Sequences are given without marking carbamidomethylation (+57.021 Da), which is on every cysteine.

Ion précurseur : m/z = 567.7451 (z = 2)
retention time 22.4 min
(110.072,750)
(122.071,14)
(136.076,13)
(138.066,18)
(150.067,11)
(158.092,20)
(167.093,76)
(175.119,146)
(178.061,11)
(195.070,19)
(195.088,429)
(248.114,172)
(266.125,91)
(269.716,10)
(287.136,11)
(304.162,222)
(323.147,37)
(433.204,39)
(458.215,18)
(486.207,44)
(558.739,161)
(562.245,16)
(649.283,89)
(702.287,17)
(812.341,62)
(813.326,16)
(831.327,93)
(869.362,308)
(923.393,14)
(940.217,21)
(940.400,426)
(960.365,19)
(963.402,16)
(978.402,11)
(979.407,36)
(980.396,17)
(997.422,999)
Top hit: HGAGYSEEER
Probability correct: 99%
Modifications: none | Chemical formula: C46H67N15O19 | Precursor mass error: +1.7 ppm | Share of listed intensity explained: 97% | Bonds covered: 9 of 9 | Taxon: Homo sapiens | Order not fixed by the main ion series: none
Assignments:
  997.422 y9
  110.072 Imm-H
  195.088 b2
  940.400 y8
  869.362 y7
  304.162 y2
  248.114 b3-H2O
  558.739 precursor-H2O++
  175.119 y1
  831.327 b8
  266.125 b3
  649.283 y5
  167.093 a2
  812.341 y6
  486.207 b5
  433.204 y3
  323.147 b4
  979.407 y9-H2O
  158.092 y1-NH3
  960.365 b9
  458.215 a5
  980.396 y9-NH3
  702.287 b7
  813.326 b8-H2O
  562.245 y4
  136.076 Imm-Y
  287.136 y2-NH3

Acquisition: organism=Homo sapiens. Ion dissociation was performed by HCD.